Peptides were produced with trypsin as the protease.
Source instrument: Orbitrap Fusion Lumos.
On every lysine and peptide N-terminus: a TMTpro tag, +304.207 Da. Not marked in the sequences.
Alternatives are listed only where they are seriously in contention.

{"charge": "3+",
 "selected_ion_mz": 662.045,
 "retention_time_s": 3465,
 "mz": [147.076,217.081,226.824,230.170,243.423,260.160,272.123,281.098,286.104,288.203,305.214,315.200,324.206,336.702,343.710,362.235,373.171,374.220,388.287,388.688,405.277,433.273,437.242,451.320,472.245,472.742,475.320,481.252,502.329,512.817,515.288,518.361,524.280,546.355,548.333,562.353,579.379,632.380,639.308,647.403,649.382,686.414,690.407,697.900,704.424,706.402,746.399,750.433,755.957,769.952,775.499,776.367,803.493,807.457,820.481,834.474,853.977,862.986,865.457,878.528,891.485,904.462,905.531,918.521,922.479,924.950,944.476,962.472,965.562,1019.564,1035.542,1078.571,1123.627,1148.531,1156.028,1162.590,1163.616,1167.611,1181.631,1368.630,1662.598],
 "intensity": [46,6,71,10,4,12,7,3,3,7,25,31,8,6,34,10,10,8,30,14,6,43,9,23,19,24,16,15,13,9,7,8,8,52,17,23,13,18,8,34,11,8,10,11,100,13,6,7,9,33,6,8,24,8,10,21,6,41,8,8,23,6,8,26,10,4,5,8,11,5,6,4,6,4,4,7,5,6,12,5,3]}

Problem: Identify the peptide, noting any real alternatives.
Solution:
  GAITGVDTSKEGLQ (99%)

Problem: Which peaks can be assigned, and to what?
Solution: 147.076 [y1 +Q], 260.160 [y2 +L], 878.528 [y5 +KEG], 965.562 [y6 +S], 1181.631 [y8 +DT], 362.235 [b1 +G], 433.273 [b2 +A], 546.355 [b3 +I], 647.403 [b4 +T], 704.424 [b5 +G], 803.493 [b6 +V], 918.521 [b7 +D], 1019.564 [b8 +T], 769.952 [b10(2+) +SK], 834.474 [b11(2+) +E], 862.986 [b12(2+) +G], 1163.616 [y8-H2O], 686.414 [b5-H2O], 853.977 [b12-H2O(2+)], 405.277 [a2], 518.361 [a3], 775.499 [a6], 217.081 [internal-DT], 272.123 [internal-GVD], 373.171 [internal-TGVD], 562.353 [internal-KE], 649.382 [internal-SKE], 706.402 [internal-SKEG], 750.433 [internal-TSKE], 305.214 [intact tag]

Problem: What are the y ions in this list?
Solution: y1, y2, y5, y6 and y8.

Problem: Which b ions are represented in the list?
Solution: b1, b2, b3, b4, b5, b6, b7, b8, b10, b11 and b12.

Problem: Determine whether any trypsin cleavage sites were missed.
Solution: Missed sites: 1, after K10.

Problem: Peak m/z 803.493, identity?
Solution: The peak at m/z 803.493 is b6: the first 6 residues (GAITGV), charge 1+.